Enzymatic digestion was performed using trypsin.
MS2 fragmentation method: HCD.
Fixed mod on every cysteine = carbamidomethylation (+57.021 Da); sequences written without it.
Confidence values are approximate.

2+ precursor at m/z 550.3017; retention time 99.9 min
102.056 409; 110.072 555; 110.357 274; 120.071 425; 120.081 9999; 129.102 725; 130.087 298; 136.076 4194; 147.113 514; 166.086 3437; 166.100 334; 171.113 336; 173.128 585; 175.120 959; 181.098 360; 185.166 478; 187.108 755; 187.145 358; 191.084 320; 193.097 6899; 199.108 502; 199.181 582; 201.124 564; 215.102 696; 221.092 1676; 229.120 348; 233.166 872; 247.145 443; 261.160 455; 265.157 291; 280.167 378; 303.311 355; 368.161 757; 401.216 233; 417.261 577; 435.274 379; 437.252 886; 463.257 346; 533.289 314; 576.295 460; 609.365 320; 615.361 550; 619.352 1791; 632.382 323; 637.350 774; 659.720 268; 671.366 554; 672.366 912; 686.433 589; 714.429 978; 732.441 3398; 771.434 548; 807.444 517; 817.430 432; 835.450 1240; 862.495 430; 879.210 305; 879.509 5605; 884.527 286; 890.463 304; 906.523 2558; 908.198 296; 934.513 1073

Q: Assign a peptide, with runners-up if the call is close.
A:
1. GYFIRPTVF (prob. 99%)

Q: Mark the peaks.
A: {"120.081": "imm F", "136.076": "imm Y", "166.086": "y1", "171.113": "PT-CO internal", "173.128": "TV-CO internal", "181.098": "PT-H2O internal", "193.097": "a2", "199.108": "PT internal", "201.124": "TV internal", "221.092": "b2", "233.166": "FI-CO internal", "247.145": "y2-H2O", "261.160": "FI internal", "265.157": "y2", "368.161": "b3", "417.261": "FIR internal", "463.257": "y4", "619.352": "y5", "637.350": "b5", "714.429": "y6-H2O", "732.441": "y6", "817.430": "b7-H2O", "835.450": "b7", "862.495": "y7-NH3", "879.509": "y7", "906.523": "a8", "934.513": "b8"}

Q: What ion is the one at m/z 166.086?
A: At m/z 166.086 the ion is y1, which denotes the last residue (F), charge 1+.

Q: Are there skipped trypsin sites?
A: Zero.

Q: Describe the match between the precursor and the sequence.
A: The calculated m/z comes out at 550.3004, for an error of +2.4 ppm.

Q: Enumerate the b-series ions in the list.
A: b2, b3, b5, b7 and b8.